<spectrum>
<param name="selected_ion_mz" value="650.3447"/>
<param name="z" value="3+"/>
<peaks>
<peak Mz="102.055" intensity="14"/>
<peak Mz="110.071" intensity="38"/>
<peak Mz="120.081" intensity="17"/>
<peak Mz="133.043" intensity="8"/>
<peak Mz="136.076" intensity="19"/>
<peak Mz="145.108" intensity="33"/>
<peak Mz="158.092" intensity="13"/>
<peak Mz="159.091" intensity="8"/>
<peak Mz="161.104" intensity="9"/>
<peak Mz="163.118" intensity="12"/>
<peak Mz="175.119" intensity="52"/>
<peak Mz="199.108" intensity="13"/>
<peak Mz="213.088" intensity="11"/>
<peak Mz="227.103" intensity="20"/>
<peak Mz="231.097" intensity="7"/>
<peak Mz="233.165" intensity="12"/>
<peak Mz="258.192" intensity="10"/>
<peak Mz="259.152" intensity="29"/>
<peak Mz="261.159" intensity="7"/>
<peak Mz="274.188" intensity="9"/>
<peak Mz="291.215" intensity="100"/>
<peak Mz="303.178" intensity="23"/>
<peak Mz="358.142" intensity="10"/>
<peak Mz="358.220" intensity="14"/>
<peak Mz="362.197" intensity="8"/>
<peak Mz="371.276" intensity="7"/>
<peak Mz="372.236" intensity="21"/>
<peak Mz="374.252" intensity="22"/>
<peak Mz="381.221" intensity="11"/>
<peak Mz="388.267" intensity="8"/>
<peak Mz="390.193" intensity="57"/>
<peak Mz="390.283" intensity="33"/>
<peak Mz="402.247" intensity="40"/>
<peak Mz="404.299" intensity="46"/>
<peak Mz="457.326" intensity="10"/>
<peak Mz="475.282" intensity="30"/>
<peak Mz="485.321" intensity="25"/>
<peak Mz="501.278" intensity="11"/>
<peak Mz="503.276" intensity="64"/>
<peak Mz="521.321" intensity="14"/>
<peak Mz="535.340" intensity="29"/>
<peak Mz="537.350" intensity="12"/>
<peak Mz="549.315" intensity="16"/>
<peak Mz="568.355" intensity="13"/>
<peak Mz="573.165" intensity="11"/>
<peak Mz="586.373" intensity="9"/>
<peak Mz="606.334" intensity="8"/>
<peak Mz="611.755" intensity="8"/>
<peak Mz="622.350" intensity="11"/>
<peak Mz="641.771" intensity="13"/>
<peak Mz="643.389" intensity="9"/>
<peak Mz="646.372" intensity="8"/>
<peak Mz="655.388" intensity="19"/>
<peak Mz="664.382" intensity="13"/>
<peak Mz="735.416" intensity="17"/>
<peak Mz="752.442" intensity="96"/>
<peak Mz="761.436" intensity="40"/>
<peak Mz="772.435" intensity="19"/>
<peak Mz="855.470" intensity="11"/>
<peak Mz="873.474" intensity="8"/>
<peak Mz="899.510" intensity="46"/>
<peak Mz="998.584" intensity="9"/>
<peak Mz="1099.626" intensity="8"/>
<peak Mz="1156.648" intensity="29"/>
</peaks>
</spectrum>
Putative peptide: [iTRAQ4plex]-NLLTGETEADPEMIK[iTRAQ4plex] (confidence 0.99)
PTMs: an iTRAQ 4-plex tag on the N-terminus and an iTRAQ 4-plex tag on K15
Molecular formula: C78[13C]6H141N19[15N]2O29S
Monoisotopic mass: 1948.0067 Da
Cleavages seen: 12 of 14
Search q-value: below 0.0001
Protein's organism: Mus musculus
Stretches of unproven order: E8-D10
Ion assignments: 102.055: Imm-E; 145.108: cleaved tag; 259.152: b1+; 274.188: y1-NH3+; 291.215: y1+; 358.142: int. PEM; 372.236: b2+; 381.221: y5++; 404.299: y2+; 457.326: a3+; 485.321: b3+; 535.340: y3+; 568.355: b4-H2O+; 586.373: b4+; 643.389: b5+; 646.372: y4-H2O+; 664.382: y4+; 761.436: y5+; 772.435: b6+; 855.470: b7-H2O+; 873.474: b7+

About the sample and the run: The sample originates from Mus musculus. The sample: material: sperm; itraq mix: Cmtm4 knockout and wild type. Digestion of the proteins employed trypsin. For these measurements the instrument was Q Exactive.